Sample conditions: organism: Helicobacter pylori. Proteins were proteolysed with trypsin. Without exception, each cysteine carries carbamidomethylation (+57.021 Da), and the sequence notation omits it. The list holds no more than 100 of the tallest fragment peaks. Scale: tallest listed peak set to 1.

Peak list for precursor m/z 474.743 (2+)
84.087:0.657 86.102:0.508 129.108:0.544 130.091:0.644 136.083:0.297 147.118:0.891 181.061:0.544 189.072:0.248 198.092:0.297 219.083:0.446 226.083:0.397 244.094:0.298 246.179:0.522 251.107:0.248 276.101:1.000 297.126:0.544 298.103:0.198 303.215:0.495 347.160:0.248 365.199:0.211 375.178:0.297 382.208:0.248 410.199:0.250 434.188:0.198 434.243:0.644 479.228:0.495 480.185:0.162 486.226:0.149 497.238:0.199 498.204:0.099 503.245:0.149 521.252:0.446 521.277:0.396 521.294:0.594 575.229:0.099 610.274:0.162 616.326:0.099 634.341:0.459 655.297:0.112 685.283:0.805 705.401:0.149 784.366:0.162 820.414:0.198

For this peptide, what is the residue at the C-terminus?
It is lysine (K).

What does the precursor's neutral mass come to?
Using (m/z − 1.00728) × 2, the mass is 947.471 Da.

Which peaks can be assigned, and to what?
246.179,y2
434.243,y4
521.277,y5
705.401,y7
820.414,y8
244.094,b2
226.083,b2-H2O
298.103,b3-NH3
410.199,b4-H2O
497.238,b5-H2O
784.366,b8-H2O
276.101,int SMG

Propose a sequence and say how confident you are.
QDALSMGVK - firm, 99%